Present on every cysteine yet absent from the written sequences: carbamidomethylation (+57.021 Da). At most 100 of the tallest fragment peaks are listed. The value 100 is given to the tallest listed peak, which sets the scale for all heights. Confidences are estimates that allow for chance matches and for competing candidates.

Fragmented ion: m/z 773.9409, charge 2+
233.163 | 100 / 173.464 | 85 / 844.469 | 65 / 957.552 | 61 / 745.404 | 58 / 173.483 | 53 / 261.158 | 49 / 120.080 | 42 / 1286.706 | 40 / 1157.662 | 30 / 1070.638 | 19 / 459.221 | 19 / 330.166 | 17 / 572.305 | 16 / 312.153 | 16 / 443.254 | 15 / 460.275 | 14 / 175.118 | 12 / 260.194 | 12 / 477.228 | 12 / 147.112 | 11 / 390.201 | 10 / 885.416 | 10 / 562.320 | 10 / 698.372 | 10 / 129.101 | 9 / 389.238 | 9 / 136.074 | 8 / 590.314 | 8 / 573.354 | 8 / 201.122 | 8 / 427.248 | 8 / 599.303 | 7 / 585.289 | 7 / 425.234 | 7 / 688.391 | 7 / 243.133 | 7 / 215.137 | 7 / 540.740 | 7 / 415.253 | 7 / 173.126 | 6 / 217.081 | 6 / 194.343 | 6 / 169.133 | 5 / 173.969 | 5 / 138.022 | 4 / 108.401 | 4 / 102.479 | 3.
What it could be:
  FIESLIVGDIAELK (0.99)
Theoretical neutral mass: 1545.8654 Da
Precursor mass error: +1.2 ppm
Ions assigned:
mz,ion
233.16,a2
844.47,y8
957.55,y9
745.40,y7
261.16,b2
120.08,imm(F)
1286.71,y12
1157.66,y11
1070.64,y10
459.22,b4-H2O
330.17,int IES
572.31,b5-H2O
312.15,int IES-H2O
443.25,y4-NH3
460.28,y4
260.19,y2
477.23,b4
147.11,y1
390.20,b3
562.32,a5
129.10,y1-H2O
389.24,y3
590.31,b5
573.35,y5
201.12,int SL
427.25,int IAEL
688.39,y6
243.13,int IE
215.14,int IE-CO
173.13,int SL-CO
217.08,int ES

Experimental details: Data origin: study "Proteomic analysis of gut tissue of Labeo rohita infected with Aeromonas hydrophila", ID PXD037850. The sample was taken from Labeo rohita. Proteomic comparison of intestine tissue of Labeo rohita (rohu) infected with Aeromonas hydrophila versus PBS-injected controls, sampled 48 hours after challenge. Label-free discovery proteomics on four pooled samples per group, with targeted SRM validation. Sample details: material: intestine tissue; treatment: vehicle (PBS injection); time: 48 hours post infection. Cleavage enzyme: trypsin. Run on Orbitrap Fusion, fragmented with HCD.